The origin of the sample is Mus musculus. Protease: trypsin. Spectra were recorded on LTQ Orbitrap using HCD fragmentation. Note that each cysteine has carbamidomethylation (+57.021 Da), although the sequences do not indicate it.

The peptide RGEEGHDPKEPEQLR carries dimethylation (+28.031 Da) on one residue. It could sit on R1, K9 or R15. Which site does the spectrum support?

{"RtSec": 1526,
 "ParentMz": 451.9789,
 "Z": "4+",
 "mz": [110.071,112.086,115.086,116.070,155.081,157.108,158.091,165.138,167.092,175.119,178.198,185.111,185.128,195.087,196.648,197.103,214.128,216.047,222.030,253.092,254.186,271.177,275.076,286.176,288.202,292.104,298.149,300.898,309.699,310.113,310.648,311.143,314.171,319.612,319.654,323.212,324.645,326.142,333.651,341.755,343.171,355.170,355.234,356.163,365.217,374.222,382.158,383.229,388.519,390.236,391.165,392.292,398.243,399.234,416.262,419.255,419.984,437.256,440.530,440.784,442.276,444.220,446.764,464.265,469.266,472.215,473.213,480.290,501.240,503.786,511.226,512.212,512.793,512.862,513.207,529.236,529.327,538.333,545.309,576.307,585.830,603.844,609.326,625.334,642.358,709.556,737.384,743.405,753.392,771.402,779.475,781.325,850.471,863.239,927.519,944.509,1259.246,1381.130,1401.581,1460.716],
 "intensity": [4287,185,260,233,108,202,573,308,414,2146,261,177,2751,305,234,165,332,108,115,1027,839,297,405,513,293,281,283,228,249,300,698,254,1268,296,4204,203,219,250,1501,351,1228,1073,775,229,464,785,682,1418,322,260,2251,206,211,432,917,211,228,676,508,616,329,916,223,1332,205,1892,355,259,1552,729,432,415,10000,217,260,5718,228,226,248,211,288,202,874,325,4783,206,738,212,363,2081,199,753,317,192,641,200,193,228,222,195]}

The modification is assigned to K9: RGEEGHDPK(+28.03)EPEQLR. The modification must be on K9, not on R15, to fit y1+ at 175.119, y5+ at 642.358 and y6+ at 771.402. b7++ at 391.165, y8++ at 512.793 and b5+ at 529.236 can be matched with the modification on K9, but not with it on R1.

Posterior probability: 90%
Peak assignments: 175.119 (y1+) | 288.202 (y2+) | 416.262 (y3+) | 545.309 (y4+) | 642.358 (y5+) | 771.402 (y6+) | 927.519 (y7+) | 464.265 (y7++) | 512.793 (y8++) | 214.128 (b2+) | 343.171 (b3+) | 472.215 (b4+) | 529.236 (b5+) | 333.651 (b6++) | 781.325 (b7+) | 391.165 (b7++) | 388.519 (b10+++) | 157.108 (y1-H2O+) | 158.091 (y1-NH3+) | 271.177 (y2-NH3+) | 399.234 (y3-NH3+) | 625.334 (y5-NH3+) | 753.392 (y6-H2O+) | 503.786 (y8-H2O++) | 197.103 (b2-NH3+) | 326.142 (b3-NH3+) | 511.226 (b5-H2O+) | 512.212 (b5-NH3+) | 324.645 (b6-H2O++) | 382.158 (b7-H2O++) | 444.220 (a4+) | 501.240 (a5+) | 167.092 (int(GH-CO)) | 195.087 (int(GH)) | 253.092 (int(HD)) | 254.186 (int(PK(+28.03))) | 286.176 (int(K(+28.03)E)) | 310.113 (int(GHD)) | 365.217 (int(PK(+28.03)E-H2O)) | 383.229 (int(PK(+28.03)E)) | 609.326 (int(PK(+28.03)EPE)) | 737.384 (int(PK(+28.03)EPEQ)) | 110.071 (imm H) | 112.086 (imm R-NH3)